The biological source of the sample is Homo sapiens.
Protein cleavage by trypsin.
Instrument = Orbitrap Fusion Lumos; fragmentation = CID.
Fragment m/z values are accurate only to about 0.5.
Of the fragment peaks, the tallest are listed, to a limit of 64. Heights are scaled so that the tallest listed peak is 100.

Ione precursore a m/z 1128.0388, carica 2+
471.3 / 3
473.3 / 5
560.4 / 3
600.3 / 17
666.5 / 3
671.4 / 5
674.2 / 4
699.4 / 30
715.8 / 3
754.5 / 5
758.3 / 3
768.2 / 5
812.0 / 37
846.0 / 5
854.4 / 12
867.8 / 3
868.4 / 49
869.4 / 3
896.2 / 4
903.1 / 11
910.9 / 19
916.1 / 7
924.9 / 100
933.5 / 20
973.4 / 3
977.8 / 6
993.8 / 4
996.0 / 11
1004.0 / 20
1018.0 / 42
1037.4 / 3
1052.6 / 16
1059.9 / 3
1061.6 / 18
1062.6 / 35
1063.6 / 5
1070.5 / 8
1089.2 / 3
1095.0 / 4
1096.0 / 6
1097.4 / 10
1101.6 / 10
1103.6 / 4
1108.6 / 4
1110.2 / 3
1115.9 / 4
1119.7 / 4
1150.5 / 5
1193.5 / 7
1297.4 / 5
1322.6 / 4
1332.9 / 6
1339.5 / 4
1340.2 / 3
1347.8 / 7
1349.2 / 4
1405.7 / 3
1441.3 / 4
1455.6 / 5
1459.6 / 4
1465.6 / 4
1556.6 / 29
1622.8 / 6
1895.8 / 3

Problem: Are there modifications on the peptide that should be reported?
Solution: Yes, list a TMT 6/10/11-plex tag on the N-terminus and carbamidomethylation on C11.

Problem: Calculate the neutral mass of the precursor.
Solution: Multiplying (m/z − 1.00728) by 2 gives a neutral mass of 2254.063 Da.

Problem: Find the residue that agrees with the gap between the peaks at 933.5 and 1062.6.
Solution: It works out to 129.1, which fits glutamate (E) (residue mass 129.0).

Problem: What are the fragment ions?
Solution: 1193.5 = y10, 1322.6 = y11, 1459.6 = y12, 1556.6 = y13, 471.3 = b2, 600.3 = b3, 699.4 = b4, 933.5 = b6, 1062.6 = b7, 1347.8 = b10, 1622.8 = b12, 812.0 = b12++, 868.4 = b13++, 924.9 = b14++, 1018.0 = b15++, 1061.6 = b16++, 1895.8 = y16-NH3, 1101.6 = b8-H2O, 1052.6 = b16-H2O++, 671.4 = a4, 1063.6 = b7 isotope

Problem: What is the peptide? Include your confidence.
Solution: (+229.16)-LQEVPHEGPMC(+57.02)DLLWSD (99%)

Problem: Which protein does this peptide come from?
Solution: Serine/threonine-protein phosphatase 2A catalytic subunit alpha isoform (PPP2CA, P67775), residues 186 to 202; it is shared, with other genes numbering 1.

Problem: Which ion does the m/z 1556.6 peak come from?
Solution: Ion y13 is the peak at m/z 1556.6: the last 13 residues (PHEGPMCDLLWSD), charge 1+.

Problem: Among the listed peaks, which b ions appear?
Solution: b2, b3, b4, b6, b7, b10, b12, b13, b14, b15 and b16.